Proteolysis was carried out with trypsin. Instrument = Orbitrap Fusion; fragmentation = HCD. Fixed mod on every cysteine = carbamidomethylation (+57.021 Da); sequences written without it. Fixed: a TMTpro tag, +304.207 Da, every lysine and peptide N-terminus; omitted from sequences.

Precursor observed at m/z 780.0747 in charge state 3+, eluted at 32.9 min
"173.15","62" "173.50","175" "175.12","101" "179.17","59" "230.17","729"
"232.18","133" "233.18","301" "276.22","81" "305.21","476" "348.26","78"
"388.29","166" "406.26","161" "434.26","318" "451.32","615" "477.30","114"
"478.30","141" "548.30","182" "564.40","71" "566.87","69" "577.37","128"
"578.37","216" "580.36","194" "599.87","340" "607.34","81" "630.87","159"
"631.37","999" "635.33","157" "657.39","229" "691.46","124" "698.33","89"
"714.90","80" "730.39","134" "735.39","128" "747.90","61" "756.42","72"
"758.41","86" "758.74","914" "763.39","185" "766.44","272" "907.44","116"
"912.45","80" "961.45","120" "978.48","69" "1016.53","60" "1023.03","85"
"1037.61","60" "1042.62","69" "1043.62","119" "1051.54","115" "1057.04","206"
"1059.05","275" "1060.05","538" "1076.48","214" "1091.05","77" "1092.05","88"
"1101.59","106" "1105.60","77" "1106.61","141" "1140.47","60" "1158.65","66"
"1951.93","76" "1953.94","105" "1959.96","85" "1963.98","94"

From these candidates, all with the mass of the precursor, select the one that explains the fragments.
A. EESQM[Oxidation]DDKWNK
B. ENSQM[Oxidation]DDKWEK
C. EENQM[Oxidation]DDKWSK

Pick B, ENSQM[Oxidation]DDKWEK.

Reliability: 0.99
Peak identities:
tag ion 305.21
a1 406.26
b1 434.26
y1 451.32
b2 548.30
y2 580.36
y4²⁺ 599.87
a3 607.34
b3 635.33
y5²⁺ 657.39
y6²⁺ 714.90
a4 735.39
precursor-CH4SO³⁺ 758.74
b4 763.39
y3 766.44
b6-CH4SO 961.45
b7-CH4SO 1076.48
b7 1140.47